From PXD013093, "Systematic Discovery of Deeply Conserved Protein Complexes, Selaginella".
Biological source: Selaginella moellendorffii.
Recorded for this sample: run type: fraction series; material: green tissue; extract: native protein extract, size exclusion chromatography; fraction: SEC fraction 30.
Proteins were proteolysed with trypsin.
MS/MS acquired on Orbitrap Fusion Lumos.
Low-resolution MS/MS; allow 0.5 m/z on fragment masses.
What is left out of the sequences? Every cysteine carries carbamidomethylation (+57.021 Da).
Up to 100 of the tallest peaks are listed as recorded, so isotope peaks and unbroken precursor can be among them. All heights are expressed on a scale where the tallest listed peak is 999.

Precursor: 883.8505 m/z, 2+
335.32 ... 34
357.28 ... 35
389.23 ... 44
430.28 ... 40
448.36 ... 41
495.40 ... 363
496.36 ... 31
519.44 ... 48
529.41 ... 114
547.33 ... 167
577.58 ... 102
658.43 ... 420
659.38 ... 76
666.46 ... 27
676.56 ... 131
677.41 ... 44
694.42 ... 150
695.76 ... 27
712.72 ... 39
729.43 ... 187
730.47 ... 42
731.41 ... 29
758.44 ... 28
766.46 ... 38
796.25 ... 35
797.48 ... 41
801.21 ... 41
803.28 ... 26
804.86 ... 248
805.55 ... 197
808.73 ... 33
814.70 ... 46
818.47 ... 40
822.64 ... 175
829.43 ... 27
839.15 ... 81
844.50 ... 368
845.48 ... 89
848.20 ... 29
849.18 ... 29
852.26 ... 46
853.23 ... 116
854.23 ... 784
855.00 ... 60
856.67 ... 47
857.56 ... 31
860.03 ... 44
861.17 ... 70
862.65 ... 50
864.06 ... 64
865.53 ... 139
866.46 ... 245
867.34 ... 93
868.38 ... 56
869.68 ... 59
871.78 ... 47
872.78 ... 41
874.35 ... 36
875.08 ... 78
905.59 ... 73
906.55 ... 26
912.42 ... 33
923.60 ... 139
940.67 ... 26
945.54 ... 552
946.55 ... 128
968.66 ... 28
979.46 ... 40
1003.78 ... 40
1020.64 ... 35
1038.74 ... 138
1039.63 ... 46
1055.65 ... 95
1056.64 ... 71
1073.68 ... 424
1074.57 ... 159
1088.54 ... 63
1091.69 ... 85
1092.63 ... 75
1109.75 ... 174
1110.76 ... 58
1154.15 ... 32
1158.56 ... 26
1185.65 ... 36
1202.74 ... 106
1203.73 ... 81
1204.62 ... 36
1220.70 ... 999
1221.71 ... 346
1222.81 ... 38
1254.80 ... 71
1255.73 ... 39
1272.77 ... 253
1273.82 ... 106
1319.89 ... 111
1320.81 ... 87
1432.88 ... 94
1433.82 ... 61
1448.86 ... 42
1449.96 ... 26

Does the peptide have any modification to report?
The answer is no.

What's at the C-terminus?
R, arginine.

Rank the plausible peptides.
SACEVFQTDAYCCR
Confidence: almost certain

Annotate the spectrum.
mz,ion
335.32,y2 +CR
495.40,y3 +C
658.43,y4 +Y
729.43,y5 +A
844.50,y6 +D
945.54,y7 +T
1073.68,y8 +Q
1220.70,y9 +F
1319.89,y10 +V
1448.86,y11 +E
448.36,b4
547.33,b5 +V
694.42,b6 +F
822.64,b7 +Q
923.60,b8 +T
1038.74,b9 +D
1109.75,b10 +A
1272.77,b11 +Y
1432.88,b12 +C
1055.65,y8-H2O
1202.74,y9-H2O
430.28,b4-H2O
529.41,b5-H2O
676.56,b6-H2O
805.55,b7-NH3
905.59,b8-H2O
1020.64,b9-H2O
1091.69,b10-H2O
1254.80,b11-H2O
519.44,a5
666.46,a6
875.08,parent-H2O++
496.36,y3 13C
659.38,y4 13C
677.41,b6-H2O 13C
730.47,y5 13C
845.48,y6 13C
946.55,y7 13C
1039.63,b9 13C
1074.57,y8 13C
1110.76,b10 13C
1203.73,y9-H2O 13C
1221.71,y9 13C
1273.82,b11 13C
1320.81,y10 13C
1433.82,b12 13C
1449.96,y11 13C

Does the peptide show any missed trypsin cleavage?
None.

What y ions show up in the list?
y2, y3, y4, y5, y6, y7, y8, y9, y10 and y11.

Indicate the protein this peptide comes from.
Pathogenesis-related protein 5 (SELMODRAFT_271835, D8SS08), residues 177 to 190; it is shared, with other genes numbering 2.

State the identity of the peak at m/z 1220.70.
The ion y9 gives the peak at m/z 1220.70; it corresponds to the last 9 residues (FQTDAYCCR), charge 1+.